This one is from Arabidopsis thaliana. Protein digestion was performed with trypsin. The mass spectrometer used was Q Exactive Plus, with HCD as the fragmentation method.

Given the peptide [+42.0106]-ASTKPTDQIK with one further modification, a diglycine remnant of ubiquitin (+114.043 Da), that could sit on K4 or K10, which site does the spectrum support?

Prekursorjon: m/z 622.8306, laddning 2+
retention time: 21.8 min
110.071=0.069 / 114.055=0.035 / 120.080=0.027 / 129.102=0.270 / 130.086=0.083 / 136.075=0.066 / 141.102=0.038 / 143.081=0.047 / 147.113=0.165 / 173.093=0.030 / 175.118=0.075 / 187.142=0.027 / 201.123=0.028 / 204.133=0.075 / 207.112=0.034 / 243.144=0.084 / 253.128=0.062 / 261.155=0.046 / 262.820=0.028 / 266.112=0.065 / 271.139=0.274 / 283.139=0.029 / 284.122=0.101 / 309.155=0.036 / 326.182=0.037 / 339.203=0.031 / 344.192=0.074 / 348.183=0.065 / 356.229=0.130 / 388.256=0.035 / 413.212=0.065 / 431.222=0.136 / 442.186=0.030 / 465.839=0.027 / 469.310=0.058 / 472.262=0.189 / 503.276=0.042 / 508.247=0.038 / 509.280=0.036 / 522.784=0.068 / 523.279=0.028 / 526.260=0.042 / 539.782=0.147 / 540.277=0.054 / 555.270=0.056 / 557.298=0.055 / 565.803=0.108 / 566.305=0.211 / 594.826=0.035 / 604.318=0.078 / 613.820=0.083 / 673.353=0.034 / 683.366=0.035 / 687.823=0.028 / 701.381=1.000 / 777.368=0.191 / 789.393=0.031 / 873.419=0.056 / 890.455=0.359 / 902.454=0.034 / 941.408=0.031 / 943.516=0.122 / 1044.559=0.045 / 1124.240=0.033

Evidence: y1 at 147.113, y5 at 604.318 and y6 at 701.381. Fits K4. Does not fit K10. The position is K4, as in [+42.0106]-ASTK[+114.0429]PTDQIK.

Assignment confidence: high, 99%
Identified fragments:
mz,ion
114.055,b1
129.102,y1-H2O
130.086,y1-NH3
147.113,y1
173.093,a2
284.122,b3-H2O
326.182,internal TK[+114.0429]-H2O
344.192,internal TK[+114.0429]
388.256,y3
413.212,internal STK[+114.0429]-H2O
431.222,internal STK[+114.0429]
472.262,y7²⁺
503.276,y4
522.784,y8²⁺
526.260,b4-H2O
557.298,y9-H2O²⁺
566.305,y9²⁺
604.318,y5
613.820,precursor-H2O²⁺
683.366,y6-H2O
701.381,y6
943.516,y7
1044.559,y8